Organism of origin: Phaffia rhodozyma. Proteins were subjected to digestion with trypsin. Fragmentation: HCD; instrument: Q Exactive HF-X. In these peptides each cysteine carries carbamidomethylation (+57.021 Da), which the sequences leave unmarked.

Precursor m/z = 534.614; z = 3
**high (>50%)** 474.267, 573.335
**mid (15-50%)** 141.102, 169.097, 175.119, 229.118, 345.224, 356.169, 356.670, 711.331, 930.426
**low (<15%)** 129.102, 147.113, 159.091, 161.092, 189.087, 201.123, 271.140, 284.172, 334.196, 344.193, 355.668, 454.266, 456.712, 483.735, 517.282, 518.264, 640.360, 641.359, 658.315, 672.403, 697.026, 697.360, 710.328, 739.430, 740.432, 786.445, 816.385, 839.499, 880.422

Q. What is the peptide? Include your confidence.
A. TK(gg)GEAGTGNVVEAVR - confident

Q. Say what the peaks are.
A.
175.119: y1
201.123: int(VE-CO)
229.118: int(VE)
271.140: int(GNV)
344.193: b2
345.224: y3
456.712: b9-H2O^2+
474.267: y4
573.335: y5
658.315: b6
672.403: y6
786.445: y7
816.385: b8
930.426: b9

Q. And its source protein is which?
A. pyridoxal 5'-phosphate synthase (glutamine hydrolyzing) (A0A0F7SIU1), residues 179 to 193.